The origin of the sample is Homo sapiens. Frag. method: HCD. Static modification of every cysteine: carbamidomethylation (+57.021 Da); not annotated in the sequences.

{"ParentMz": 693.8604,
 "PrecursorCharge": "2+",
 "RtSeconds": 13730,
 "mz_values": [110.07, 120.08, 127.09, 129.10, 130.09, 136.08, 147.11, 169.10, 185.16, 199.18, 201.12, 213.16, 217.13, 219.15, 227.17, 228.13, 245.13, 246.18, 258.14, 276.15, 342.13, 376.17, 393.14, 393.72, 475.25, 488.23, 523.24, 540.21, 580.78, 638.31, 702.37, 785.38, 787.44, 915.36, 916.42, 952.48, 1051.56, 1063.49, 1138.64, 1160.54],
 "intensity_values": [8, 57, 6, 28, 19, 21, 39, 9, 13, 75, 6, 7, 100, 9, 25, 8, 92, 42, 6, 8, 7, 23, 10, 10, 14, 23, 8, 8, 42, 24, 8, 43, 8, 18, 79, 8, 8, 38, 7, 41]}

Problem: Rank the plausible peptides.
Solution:
* ILPFMFYNDVK, 0.99

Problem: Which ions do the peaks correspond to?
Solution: 147.11 = y1 +K, 246.18 = y2 +V, 475.25 = y4 +ND, 638.31 = y5 +Y, 785.38 = y6 +F, 916.42 = y7 +M, 1063.49 = y8 +F, 1160.54 = y9 +P, 580.78 = y9^2, 227.17 = b2 +IL, 129.10 = y1-H2O, 130.09 = y1-NH3, 523.24 = y8-H2O^2, 199.18 = a2, 217.13 = internal PF-CO, 245.13 = internal PF, 376.17 = internal PFM, 393.14 = internal YND, 540.21 = internal FYND, 120.08 = Imm-F, 136.08 = Imm-Y

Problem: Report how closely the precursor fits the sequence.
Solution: m/z calculated: 693.8599. Resulting error: +0.6 ppm.

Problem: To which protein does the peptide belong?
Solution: Structural maintenance of chromosomes flexible hinge domain-containing protein 1 (SMCHD1, A6NHR9), residues 1608 to 1618.

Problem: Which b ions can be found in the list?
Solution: b2.

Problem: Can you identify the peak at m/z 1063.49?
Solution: At m/z 1063.49: y8, corresponding to the last 8 residues (FMFYNDVK), charge 1+.